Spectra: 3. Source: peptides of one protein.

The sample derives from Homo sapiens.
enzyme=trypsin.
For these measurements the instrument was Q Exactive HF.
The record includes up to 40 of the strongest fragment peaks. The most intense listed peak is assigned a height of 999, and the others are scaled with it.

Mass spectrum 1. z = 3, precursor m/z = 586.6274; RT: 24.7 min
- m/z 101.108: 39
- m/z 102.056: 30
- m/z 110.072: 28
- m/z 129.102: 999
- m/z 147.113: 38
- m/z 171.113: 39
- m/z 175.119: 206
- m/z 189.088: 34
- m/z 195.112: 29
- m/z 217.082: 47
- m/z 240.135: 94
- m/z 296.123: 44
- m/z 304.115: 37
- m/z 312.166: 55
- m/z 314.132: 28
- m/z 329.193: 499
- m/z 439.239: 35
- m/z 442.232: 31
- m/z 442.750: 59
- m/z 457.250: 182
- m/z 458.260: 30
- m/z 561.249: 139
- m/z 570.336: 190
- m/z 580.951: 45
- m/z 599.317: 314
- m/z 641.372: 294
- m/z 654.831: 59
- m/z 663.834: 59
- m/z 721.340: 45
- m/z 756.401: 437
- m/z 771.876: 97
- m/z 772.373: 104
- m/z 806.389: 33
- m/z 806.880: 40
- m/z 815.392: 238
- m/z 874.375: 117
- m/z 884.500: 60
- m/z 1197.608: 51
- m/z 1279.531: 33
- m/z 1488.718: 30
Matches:
1. KSTDEPSEKDALQPGR | secure
Assigned peaks: 175.119 y1, 329.193 y3, 457.250 y4, 570.336 y5, 641.372 y6, 756.401 y7, 884.500 y8, 442.750 y8^2, 1197.608 y11, 599.317 y11^2, 663.834 y12^2, 721.340 y13^2, 771.876 y14^2, 815.392 y15^2, 561.249 b5, 874.375 b8, 312.166 y3-NH3, 439.239 y4-H2O, 654.831 y12-H2O^2, 806.389 y15-H2O^2, 806.880 y15-NH3^2, 101.108 a1, 580.951 p-NH3^3, 189.088 internal ST, 217.082 internal TD, 296.123 internal EPS-H2O, 304.115 internal STD, 314.132 internal EPS, 442.232 internal PSEK, 102.056 imm. E, 772.373 y14^2 M+1

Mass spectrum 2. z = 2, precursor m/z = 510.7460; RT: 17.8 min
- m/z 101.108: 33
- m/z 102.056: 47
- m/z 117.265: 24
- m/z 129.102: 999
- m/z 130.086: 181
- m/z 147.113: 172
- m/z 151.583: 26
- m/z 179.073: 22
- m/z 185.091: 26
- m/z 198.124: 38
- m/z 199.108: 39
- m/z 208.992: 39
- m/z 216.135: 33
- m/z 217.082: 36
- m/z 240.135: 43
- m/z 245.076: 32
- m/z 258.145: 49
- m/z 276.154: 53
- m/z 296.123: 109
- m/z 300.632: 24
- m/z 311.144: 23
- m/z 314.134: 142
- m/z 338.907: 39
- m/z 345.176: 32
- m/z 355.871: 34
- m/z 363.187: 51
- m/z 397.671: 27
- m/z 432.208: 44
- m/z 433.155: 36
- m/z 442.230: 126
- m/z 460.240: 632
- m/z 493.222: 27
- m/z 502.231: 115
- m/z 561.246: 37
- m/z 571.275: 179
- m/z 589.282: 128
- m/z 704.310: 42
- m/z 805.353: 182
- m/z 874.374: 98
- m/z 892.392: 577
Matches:
1. KSTDEPSEK | secure
Assigned peaks: 147.113 y1, 276.154 y2, 363.187 y3, 460.240 y4, 589.282 y5, 704.310 y6, 805.353 y7, 892.392 y8, 216.135 b2, 432.208 b4, 561.246 b5, 874.374 b8, 129.102 y1-H2O, 130.086 y1-NH3, 258.145 y2-H2O, 345.176 y3-H2O, 442.230 y4-H2O, 571.275 y5-H2O, 198.124 b2-H2O, 199.108 b2-NH3, 101.108 a1, 502.231 p-NH3^2, 185.091 internal PS, 217.082 internal TD, 245.076 internal DE, 296.123 internal EPS-H2O, 314.134 internal EPS, 433.155 internal STDE, 102.056 imm. E

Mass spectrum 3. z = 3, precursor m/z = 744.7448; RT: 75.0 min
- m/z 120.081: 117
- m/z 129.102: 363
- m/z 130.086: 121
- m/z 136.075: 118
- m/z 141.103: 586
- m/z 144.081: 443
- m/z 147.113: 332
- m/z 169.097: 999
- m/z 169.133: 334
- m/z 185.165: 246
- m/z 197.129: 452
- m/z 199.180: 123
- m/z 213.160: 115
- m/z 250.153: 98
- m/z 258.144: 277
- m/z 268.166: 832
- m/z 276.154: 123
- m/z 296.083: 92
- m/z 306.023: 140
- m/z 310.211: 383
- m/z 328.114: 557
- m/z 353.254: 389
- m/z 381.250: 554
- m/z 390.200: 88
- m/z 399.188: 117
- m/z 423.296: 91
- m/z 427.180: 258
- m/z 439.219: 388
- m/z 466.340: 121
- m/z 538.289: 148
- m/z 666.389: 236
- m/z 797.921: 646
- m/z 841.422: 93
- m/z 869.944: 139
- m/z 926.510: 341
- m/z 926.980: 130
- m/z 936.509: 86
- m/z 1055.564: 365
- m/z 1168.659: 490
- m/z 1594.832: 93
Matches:
1. APVILGSPDDVLEFLKVYEK | secure
Assigned peaks: 147.113 y1, 276.154 y2, 439.219 y3, 538.289 y4, 666.389 y5, 1055.564 y8, 1168.659 y9, 1594.832 y13, 797.921 y13^2, 869.944 y15^2, 169.097 b2, 268.166 b3, 381.250 b4, 129.102 y1-H2O, 130.086 y1-NH3, 258.144 y2-H2O, 250.153 b3-H2O, 141.103 a2, 353.254 a4, 169.133 internal PV-CO, 185.165 internal VI-CO, 197.129 internal PV, 213.160 internal VI, 310.211 internal PVI, 328.114 internal PDD, 390.200 internal LEF, 423.296 internal PVIL, 427.180 internal PDDV, 120.081 imm. F, 136.075 imm. Y

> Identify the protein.
Fructose-1,6-bisphosphatase 1 (FBP1, P09467).

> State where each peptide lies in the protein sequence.
KSTDEPSEK (143-151), KSTDEPSEKDALQPGR (143-158), APVILGSPDDVLEFLKVYEK (315-334).

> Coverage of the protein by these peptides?
They account for 36 of the protein's 338 residues (11%).